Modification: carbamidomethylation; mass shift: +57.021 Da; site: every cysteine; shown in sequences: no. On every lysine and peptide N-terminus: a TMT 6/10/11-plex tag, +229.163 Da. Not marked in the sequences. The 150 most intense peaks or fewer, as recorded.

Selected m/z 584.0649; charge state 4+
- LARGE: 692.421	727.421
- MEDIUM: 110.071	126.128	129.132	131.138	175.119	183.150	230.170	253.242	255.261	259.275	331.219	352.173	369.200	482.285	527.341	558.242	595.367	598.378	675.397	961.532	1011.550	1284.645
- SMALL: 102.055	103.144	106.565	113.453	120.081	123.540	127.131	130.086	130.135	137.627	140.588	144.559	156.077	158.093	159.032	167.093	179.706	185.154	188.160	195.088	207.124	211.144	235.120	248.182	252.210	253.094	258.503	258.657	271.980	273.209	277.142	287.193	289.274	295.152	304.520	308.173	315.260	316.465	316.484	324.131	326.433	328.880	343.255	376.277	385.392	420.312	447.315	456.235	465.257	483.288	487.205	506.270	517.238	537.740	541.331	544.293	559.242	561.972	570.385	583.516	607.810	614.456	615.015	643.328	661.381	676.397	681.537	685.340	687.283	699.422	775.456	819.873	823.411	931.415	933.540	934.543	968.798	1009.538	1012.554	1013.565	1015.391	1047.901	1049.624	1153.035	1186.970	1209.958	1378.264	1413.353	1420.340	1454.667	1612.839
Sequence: TPVAEPHHDAPLM(+15.99)PIIGHR [0.60]; alternatively TPVAEPHHDAP(+15.99)LMPIIGHR [0.40]
Positional isomers that this scan does not fully resolve.
Source protein: C1q domain-containing protein (MGAL_10B068460, A0A8B6BRR3) | Species: Mytilus galloprovincialis
Ions assigned for the first candidate: 102.055 [immonium E] | 110.071 [immonium H] | 126.128 [reporter] | 127.131 [reporter] | 129.132 [reporter] | 130.135 [reporter] | 131.138 [reporter] | 158.093 [y1-NH3] | 167.093 [internal GH-CO] | 175.119 [y1] | 183.150 [internal PL-CO] | 195.088 [internal GH] | 207.124 [internal PH-CO] | 211.144 [internal PL] | 230.170 [intact tag] | 235.120 [internal PH] | 253.094 [internal HD] | 295.152 [y2-NH3] | 308.173 [internal IGH] | 324.131 [internal HDA] | 331.219 [b1] | 352.173 [y3-NH3] | 369.200 [y3] | 465.257 [y4-NH3] | 482.285 [y4] | 483.288 [y4 isotope] | 487.205 [internal PHHD] | 527.341 [b3] | 558.242 [internal PHHDA] | 559.242 [internal PHHDA isotope] | 570.385 [a4] | 595.367 [y5] | 598.378 [b4] | 675.397 [y6-NH3] | 676.397 [y6-NH3 isotope] | 692.421 [y6] | 699.422 [a5] | 727.421 [b5] | 775.456 [y7-CH4SO] | 933.540 [a7] | 934.543 [a7 isotope] | 961.532 [b7] | 1284.645 [b10]

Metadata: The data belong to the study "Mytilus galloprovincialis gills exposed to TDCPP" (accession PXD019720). In terms of species, the sample is from Mytilus galloprovincialis. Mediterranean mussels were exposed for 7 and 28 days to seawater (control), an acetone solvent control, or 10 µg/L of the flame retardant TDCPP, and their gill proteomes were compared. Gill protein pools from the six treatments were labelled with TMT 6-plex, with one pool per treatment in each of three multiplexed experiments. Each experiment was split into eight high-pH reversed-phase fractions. The sample: run type: fraction series; material: gills; mixed conditions: control, solvent control (acetone) and TDCPP 10 µg/L at 7 and 28 days; extract: high pH reversed-phase peptide fraction; fraction: fraction 5. The protease here was trypsin. Instrument of acquisition: LTQ Orbitrap Elite.